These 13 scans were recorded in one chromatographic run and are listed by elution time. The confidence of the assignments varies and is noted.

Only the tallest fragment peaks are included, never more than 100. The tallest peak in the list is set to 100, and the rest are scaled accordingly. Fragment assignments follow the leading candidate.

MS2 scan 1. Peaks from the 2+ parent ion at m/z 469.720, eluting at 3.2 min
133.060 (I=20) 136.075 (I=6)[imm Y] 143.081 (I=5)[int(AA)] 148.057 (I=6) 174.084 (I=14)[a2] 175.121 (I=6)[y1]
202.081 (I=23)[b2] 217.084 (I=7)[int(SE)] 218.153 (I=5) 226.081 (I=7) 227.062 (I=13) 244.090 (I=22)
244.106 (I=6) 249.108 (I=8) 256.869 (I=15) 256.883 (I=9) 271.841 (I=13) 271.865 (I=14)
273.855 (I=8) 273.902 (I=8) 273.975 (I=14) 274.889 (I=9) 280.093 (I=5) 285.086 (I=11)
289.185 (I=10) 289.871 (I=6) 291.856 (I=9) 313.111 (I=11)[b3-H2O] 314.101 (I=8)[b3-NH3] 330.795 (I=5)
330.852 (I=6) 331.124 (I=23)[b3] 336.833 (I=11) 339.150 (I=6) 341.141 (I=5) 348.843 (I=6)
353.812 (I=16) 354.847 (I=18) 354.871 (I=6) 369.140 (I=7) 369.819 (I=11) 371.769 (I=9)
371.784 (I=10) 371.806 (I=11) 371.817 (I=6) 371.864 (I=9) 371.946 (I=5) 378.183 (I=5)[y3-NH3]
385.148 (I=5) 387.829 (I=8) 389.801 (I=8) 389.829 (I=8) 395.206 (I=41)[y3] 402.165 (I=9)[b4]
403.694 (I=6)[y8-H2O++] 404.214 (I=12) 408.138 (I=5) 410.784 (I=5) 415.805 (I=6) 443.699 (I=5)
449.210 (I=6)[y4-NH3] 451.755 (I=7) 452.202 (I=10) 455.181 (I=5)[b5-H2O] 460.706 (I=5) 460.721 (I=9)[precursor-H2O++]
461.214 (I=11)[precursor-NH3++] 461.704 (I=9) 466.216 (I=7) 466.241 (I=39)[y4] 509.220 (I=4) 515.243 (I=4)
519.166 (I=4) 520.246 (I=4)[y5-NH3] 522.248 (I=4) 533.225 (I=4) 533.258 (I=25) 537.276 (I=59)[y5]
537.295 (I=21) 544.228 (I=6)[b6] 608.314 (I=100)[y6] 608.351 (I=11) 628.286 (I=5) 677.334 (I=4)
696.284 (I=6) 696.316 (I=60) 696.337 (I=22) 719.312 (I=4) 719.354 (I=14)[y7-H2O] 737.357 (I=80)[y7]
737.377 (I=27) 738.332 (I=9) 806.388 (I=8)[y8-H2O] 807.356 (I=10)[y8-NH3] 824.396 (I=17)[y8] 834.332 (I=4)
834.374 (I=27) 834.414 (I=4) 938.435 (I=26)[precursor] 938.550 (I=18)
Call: NSEAAAGYR (near certain, 99%)
Calculated mass: 937.4254 Da
Cleavages seen: 7 of 8
Neutral mass: 937.425 Da

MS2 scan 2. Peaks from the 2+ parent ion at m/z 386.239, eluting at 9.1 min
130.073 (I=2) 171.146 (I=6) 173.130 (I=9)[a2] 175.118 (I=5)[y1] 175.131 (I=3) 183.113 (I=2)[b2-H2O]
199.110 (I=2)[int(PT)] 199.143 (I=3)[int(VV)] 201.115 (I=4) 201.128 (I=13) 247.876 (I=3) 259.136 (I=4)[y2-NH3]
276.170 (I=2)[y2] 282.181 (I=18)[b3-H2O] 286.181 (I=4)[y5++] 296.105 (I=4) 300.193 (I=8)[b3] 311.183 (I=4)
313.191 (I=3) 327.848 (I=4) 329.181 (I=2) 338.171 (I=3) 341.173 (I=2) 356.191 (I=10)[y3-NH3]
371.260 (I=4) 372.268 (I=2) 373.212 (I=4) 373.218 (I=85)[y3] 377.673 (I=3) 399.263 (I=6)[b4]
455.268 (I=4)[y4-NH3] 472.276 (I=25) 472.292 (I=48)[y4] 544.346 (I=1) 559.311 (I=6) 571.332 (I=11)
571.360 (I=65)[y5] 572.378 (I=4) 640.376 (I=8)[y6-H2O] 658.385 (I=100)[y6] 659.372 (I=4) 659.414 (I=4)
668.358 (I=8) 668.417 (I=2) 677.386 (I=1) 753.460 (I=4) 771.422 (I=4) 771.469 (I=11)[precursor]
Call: LSVVPTR (near certain, 99%)
Calculated mass: 770.4650 Da
Cleavages seen: 6 of 6
Neutral mass: 770.463 Da

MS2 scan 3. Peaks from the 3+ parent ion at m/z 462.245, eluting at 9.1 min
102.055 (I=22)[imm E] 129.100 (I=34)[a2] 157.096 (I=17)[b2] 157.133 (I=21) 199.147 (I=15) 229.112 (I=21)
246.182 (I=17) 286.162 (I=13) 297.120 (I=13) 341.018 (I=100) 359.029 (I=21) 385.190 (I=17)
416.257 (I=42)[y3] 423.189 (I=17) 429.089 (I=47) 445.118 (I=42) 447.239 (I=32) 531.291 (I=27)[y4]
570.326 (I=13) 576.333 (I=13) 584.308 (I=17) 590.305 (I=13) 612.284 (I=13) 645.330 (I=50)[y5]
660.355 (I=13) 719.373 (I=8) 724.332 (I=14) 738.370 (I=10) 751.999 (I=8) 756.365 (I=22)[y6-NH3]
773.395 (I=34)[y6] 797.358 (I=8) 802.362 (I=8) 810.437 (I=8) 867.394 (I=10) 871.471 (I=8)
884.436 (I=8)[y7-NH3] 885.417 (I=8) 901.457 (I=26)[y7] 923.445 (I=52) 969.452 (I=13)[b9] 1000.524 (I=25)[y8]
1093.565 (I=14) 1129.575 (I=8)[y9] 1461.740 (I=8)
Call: GVVEVQQNDIQR (near certain, 99%)
Calculated mass: 1383.7106 Da
Cleavages seen: 8 of 11
Neutral mass: 1383.713 Da

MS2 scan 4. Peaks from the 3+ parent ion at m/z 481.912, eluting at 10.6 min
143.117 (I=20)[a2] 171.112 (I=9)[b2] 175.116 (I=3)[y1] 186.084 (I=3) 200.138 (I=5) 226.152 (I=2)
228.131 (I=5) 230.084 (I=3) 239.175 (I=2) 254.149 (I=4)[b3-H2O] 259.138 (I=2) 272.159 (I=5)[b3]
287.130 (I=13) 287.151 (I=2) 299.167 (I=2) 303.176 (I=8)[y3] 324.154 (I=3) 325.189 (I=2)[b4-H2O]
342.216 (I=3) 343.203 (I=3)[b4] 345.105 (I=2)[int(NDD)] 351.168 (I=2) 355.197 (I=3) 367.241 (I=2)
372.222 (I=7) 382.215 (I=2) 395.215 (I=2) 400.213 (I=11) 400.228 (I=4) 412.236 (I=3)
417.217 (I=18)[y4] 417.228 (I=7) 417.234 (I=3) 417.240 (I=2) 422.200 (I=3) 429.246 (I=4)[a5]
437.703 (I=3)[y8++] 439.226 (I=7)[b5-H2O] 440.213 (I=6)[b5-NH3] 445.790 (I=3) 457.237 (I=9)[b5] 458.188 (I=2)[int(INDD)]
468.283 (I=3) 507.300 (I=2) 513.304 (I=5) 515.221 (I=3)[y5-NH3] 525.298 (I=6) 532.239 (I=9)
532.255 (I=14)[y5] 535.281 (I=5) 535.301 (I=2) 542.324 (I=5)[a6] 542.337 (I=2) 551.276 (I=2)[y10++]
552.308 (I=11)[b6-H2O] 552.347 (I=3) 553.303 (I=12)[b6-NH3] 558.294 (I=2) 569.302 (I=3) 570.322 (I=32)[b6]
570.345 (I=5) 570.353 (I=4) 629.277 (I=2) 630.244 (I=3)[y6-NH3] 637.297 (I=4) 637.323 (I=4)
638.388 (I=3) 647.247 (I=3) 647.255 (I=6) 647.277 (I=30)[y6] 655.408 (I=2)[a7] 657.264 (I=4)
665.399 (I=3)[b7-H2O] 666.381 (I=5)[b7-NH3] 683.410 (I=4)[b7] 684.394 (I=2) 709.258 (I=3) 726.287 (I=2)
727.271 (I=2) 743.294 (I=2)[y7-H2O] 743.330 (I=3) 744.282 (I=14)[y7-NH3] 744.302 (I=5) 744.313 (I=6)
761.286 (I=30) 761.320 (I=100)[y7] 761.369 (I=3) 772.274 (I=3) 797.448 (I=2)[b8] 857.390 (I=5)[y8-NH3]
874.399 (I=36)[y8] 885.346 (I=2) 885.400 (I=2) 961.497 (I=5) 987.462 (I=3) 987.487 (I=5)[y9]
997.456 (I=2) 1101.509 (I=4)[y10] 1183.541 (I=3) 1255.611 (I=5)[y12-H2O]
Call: GITANIINDDNGAR (near certain, 99%)
Calculated mass: 1442.7114 Da
Cleavages seen: 11 of 13
Neutral mass: 1442.714 Da

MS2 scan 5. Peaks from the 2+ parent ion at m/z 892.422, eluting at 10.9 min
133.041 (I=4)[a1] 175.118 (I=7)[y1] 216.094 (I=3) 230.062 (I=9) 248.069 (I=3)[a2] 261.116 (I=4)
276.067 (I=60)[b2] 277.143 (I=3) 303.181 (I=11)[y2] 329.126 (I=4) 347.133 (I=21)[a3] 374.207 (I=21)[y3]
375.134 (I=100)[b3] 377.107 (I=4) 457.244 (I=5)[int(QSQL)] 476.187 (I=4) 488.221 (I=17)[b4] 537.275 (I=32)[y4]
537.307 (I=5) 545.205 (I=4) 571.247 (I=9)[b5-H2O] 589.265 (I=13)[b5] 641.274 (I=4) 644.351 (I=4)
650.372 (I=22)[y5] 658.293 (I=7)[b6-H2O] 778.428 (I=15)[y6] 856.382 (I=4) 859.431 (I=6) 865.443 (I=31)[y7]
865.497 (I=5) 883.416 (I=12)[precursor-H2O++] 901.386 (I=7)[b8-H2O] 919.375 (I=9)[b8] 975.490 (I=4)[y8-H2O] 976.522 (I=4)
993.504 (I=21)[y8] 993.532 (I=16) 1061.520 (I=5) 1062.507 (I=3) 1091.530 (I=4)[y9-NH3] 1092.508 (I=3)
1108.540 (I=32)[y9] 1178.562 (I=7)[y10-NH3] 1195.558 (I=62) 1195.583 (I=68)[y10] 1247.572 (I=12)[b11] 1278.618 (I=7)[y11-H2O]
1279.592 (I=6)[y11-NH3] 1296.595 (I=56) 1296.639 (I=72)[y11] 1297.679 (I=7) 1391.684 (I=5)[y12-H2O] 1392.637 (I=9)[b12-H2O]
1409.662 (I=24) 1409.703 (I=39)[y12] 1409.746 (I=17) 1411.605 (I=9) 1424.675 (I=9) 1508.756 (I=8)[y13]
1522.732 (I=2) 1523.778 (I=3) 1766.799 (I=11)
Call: C(+57.02)DVLTSDQSQLYAQR (near certain, 99%)
Calculated mass: 1782.8207 Da
Cleavages seen: 13 of 14
Neutral mass: 1782.829 Da

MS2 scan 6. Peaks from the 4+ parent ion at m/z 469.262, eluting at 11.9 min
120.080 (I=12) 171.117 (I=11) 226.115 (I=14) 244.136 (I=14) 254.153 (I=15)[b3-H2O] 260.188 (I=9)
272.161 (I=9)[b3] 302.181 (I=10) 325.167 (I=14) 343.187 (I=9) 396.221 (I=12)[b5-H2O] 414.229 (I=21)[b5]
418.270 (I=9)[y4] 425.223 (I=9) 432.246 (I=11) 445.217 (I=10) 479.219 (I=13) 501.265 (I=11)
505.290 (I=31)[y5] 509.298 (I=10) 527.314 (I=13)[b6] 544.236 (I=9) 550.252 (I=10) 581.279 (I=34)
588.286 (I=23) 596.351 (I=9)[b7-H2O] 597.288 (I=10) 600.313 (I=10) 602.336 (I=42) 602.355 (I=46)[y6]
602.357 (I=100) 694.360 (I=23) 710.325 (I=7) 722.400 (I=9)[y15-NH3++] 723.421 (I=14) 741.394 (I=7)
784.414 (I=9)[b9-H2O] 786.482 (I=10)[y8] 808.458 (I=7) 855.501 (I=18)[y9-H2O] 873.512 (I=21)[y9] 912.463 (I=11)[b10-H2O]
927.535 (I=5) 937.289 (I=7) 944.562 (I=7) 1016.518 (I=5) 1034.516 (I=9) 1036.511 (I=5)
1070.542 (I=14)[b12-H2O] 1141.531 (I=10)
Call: VATAALSSTQASAIPSGTLK (very likely, 90%)
Calculated mass: 1873.0157 Da
Cleavages seen: 8 of 19
Neutral mass: 1873.019 Da

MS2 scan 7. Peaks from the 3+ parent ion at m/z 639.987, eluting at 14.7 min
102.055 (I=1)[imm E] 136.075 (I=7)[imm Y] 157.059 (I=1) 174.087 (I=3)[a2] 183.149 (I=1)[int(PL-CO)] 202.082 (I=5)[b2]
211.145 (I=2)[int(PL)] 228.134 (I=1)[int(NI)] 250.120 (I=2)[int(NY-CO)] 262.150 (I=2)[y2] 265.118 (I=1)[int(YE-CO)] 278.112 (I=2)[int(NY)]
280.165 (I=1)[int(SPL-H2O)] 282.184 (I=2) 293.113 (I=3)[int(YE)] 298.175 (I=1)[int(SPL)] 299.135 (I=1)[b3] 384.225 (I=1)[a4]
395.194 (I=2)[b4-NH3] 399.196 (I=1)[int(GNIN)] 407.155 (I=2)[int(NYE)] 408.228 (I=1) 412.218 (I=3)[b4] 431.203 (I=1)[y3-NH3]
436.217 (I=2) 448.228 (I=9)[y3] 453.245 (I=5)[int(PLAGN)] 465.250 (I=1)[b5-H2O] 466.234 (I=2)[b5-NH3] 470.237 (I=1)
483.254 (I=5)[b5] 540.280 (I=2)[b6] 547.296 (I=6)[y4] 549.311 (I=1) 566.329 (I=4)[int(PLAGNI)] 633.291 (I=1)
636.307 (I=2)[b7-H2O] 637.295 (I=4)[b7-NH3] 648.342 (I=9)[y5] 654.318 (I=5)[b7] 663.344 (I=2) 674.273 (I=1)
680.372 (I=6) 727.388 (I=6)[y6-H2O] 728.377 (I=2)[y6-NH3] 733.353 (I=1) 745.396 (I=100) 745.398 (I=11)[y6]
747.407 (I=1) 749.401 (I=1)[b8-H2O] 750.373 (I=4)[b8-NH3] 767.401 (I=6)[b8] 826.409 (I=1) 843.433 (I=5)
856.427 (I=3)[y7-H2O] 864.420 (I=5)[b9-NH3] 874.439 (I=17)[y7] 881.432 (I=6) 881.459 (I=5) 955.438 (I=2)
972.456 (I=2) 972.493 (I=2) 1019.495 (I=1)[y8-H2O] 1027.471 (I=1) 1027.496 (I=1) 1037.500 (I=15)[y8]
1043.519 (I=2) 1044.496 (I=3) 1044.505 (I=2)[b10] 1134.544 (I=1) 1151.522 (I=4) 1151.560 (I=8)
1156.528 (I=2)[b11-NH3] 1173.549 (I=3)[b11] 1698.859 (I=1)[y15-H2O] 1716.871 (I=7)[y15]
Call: NSPLAGNINYEPTVWSR (near certain, 99%)
Calculated mass: 1916.9381 Da
Cleavages seen: 14 of 16
Neutral mass: 1916.939 Da

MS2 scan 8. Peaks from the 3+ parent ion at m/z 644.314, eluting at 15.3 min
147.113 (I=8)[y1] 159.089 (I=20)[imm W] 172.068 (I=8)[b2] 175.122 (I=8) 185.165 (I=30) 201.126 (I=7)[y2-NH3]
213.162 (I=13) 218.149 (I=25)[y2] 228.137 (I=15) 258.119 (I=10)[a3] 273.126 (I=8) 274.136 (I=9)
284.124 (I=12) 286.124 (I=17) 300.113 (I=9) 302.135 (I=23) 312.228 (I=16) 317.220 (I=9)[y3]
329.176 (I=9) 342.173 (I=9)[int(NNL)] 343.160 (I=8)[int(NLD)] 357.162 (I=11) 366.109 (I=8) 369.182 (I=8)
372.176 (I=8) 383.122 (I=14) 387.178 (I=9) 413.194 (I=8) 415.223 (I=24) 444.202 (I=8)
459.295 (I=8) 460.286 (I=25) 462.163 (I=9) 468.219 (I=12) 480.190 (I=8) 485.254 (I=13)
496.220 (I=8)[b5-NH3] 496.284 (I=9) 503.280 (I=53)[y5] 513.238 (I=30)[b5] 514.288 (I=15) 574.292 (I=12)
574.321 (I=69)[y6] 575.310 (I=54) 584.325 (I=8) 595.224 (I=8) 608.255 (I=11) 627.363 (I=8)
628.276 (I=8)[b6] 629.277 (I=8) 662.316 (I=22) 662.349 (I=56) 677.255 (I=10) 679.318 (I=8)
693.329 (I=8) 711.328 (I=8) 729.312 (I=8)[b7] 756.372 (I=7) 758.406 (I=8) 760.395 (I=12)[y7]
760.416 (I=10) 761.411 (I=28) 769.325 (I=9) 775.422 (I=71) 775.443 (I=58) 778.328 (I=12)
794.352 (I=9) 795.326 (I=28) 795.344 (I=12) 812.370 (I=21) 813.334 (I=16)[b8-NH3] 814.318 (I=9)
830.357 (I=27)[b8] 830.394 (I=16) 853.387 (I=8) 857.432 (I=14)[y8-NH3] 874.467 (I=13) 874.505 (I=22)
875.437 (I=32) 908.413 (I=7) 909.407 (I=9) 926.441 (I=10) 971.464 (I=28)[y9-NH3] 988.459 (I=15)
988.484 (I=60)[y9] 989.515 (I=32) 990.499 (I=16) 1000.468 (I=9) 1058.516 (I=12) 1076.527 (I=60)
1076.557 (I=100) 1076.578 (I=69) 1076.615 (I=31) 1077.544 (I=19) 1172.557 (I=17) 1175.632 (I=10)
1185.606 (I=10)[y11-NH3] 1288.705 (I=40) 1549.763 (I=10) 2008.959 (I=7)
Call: NGNNLDTTINNWAGEVAK (near certain, 99%)
Calculated mass: 1929.9181 Da
Cleavages seen: 12 of 17
Neutral mass: 1929.920 Da

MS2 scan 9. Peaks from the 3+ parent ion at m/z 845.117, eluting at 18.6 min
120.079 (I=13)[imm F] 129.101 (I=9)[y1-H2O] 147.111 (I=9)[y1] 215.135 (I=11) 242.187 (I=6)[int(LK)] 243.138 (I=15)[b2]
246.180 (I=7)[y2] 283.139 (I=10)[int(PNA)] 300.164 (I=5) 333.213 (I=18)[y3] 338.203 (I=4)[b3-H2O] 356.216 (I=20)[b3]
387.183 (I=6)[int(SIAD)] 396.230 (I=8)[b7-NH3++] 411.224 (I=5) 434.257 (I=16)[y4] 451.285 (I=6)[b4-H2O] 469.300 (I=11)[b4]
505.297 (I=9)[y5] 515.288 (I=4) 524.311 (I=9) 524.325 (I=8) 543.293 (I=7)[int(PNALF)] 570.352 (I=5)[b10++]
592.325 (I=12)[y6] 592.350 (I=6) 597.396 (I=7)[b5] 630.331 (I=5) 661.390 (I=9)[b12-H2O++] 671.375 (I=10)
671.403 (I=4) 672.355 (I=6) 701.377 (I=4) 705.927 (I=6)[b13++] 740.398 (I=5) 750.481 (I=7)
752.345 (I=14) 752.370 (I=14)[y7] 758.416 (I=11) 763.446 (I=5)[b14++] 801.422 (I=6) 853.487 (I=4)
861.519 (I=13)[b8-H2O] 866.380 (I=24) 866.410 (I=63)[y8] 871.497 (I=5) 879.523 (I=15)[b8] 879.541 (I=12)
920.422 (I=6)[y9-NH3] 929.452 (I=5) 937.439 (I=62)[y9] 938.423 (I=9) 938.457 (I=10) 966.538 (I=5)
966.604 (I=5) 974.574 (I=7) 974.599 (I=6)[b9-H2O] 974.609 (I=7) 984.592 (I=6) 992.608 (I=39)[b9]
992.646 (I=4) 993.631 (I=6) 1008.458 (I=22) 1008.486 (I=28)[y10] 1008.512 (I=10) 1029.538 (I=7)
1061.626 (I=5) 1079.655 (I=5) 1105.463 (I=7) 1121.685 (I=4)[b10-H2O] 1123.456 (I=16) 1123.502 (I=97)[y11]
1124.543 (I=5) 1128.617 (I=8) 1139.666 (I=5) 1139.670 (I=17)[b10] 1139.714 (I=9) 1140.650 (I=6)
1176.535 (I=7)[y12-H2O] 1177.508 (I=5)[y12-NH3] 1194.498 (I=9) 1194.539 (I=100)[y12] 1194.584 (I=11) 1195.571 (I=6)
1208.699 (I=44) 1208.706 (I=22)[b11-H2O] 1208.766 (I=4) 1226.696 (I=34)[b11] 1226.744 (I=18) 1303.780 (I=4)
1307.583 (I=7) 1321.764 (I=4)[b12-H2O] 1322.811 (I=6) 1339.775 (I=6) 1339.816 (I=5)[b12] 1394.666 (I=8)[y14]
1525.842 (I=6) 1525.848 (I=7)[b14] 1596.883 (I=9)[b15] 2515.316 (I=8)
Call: ELLLKPNALFSIADAANC(+57.02)SATSVK (near certain, 99%)
Calculated mass: 2532.3258 Da
Cleavages seen: 20 of 23
Neutral mass: 2532.329 Da

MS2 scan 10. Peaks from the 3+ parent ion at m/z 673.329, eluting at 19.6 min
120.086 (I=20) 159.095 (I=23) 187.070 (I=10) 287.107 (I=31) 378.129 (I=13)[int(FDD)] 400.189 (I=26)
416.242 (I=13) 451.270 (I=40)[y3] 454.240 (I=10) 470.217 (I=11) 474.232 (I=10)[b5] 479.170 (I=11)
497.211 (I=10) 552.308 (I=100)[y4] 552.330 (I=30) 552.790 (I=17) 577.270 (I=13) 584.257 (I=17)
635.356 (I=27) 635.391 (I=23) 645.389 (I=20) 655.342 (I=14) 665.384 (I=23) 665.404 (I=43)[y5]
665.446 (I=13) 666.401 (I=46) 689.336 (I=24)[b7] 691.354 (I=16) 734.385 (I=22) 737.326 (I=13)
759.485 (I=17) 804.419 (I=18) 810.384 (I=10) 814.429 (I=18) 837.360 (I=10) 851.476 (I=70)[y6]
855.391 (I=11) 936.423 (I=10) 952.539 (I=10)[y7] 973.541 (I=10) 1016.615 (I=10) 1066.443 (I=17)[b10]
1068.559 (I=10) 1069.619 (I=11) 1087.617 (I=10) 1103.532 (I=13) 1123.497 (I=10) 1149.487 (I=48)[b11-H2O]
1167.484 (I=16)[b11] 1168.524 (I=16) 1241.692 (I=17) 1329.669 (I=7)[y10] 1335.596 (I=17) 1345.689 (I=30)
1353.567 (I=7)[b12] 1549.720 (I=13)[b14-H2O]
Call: VGVAM(+15.99)SQFDDTWLTYLR (very likely, 90%)
Calculated mass: 2016.9615 Da
Cleavages seen: 7 of 16
Neutral mass: 2016.965 Da

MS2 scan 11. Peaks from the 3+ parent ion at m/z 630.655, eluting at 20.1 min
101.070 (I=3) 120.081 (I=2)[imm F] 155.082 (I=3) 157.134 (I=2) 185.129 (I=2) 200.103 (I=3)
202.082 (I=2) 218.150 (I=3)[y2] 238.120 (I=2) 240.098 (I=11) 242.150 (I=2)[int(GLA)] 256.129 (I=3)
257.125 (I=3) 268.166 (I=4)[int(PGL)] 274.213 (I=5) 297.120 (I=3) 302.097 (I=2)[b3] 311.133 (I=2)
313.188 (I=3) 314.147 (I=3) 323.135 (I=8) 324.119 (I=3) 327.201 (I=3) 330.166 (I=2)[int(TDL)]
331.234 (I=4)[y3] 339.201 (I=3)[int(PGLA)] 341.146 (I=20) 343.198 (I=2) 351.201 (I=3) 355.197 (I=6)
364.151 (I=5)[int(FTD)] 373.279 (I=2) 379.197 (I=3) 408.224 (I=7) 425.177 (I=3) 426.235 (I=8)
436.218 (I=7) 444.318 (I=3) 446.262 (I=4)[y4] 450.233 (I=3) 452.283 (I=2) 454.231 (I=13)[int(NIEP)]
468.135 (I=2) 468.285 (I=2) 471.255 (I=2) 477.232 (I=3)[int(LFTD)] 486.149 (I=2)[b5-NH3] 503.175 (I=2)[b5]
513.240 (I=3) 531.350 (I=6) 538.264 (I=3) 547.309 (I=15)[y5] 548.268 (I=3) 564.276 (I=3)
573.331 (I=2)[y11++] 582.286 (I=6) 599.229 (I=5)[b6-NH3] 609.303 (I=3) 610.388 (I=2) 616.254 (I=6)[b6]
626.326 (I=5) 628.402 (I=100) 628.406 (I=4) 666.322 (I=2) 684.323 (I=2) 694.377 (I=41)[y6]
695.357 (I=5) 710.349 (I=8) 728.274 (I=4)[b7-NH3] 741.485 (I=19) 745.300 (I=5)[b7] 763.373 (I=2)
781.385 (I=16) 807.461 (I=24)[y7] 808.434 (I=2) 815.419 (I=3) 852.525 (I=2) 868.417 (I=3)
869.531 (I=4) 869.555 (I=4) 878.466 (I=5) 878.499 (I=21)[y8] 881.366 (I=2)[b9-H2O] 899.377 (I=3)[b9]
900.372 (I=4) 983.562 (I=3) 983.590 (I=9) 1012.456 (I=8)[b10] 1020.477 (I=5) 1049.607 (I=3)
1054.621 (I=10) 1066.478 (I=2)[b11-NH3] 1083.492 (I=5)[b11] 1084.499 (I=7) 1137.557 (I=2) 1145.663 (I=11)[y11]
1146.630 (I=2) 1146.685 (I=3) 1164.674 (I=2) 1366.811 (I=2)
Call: GDESNIEPGLALFTDLAK (near certain, 99%)
Calculated mass: 1888.9418 Da
Cleavages seen: 12 of 17
Neutral mass: 1888.943 Da

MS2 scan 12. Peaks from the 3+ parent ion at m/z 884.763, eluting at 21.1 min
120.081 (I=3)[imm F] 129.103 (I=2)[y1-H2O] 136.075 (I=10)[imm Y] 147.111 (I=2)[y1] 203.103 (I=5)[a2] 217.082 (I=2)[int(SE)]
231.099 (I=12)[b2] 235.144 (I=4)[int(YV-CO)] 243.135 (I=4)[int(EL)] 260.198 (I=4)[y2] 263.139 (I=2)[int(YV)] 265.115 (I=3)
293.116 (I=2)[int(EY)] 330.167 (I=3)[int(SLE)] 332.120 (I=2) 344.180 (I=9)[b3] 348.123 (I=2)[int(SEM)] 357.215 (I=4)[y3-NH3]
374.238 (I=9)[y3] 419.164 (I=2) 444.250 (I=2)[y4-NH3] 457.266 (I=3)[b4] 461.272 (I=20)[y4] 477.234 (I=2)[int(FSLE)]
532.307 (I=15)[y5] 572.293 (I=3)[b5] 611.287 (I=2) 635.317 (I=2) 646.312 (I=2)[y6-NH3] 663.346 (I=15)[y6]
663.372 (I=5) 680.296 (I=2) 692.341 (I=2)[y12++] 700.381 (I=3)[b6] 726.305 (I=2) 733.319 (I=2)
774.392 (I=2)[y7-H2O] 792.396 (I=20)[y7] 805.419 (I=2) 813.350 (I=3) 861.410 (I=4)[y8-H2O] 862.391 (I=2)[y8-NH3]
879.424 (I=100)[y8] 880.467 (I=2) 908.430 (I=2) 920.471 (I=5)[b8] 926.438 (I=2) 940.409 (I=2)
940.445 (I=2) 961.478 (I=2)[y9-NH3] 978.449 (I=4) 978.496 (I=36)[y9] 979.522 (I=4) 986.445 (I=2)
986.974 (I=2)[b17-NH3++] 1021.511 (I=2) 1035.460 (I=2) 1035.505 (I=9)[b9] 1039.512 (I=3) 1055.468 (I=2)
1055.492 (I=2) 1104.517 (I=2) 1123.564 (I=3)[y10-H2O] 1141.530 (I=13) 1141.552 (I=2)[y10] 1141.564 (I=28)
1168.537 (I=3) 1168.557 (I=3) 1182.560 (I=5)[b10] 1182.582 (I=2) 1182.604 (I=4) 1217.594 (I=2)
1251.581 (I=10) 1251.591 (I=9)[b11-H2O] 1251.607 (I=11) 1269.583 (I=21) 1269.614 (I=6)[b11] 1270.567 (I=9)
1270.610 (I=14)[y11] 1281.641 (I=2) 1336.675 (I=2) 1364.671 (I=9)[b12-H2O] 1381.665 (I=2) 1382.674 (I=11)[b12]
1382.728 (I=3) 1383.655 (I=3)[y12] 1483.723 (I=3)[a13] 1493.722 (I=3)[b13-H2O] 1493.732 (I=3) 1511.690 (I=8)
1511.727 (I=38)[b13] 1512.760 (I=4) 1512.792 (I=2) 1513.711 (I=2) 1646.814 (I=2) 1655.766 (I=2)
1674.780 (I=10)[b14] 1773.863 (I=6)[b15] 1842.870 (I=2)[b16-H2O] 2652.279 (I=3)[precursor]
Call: TELLDKGYDFSLEYVSEMASNLK (toss-up, 50%); else TELLDKGYDFSLEYVSEMASNIK (toss-up, 50%)
The sequence fits with Ile and with Leu.
Neutral mass: 2651.267 Da

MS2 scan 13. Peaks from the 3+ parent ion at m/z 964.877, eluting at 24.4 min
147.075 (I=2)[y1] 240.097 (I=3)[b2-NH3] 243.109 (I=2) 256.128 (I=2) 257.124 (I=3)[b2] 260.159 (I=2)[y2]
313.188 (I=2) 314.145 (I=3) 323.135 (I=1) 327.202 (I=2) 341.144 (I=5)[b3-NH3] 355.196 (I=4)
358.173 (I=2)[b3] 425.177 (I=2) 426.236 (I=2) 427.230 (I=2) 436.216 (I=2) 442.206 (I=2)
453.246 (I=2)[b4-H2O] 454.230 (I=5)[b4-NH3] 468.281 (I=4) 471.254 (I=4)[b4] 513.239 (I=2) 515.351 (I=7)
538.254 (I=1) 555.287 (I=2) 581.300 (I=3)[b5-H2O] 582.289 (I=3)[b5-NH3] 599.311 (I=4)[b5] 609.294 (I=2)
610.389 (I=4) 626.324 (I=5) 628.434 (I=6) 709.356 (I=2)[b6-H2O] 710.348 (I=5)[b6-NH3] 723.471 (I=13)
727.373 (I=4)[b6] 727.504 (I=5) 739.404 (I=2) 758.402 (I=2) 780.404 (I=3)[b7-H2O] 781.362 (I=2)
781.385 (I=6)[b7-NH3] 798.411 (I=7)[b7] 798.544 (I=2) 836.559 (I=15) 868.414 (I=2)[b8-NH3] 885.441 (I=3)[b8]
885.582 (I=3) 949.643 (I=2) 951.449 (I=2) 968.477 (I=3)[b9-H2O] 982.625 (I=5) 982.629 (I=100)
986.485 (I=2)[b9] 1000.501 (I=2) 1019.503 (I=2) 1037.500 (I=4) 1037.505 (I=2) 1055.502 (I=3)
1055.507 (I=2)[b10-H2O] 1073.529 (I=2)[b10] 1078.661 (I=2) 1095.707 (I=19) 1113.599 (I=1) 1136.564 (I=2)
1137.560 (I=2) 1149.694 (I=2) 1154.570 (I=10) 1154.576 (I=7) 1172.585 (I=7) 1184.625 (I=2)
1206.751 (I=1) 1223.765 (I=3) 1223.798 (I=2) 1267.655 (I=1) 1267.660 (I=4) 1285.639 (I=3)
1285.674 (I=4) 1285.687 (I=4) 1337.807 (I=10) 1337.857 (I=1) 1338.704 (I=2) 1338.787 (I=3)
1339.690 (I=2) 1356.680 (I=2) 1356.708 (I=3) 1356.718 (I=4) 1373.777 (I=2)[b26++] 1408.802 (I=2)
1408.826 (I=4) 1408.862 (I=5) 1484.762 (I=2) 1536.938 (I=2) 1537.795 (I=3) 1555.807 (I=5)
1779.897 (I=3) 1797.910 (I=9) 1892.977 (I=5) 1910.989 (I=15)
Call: QQTLQQASTSILAQANQLPSAVLKLLQ (very likely, 90%)
Calculated mass: 2891.6080 Da
Cleavages seen: 11 of 26
Neutral mass: 2891.609 Da

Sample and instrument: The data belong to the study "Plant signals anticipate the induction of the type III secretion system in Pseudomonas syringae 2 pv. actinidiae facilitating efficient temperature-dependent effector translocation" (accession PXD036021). Origin (species): Pseudomonas syringae. Secretome of Pseudomonas syringae pv. actinidiae biovar 3 was compared after 24 h in hrp-inducing minimal medium with or without kiwifruit or tomato leaf extract. The study asks how plant signals and temperature affect type III secretion and protein secretion. Culture supernatants concentrated (3 kDa), acetone precipitated, solubilized in urea/thiourea/CHAPS, trypsin digested; micro-LC C18, TripleTOF 5600+, DDA and DIA (SWATH) label-free. The sample: material: culture supernatant (secretome); medium: hrp-inducing minimal medium (HIM). Digestion protease: trypsin. The measurements were made on TripleTOF 5600.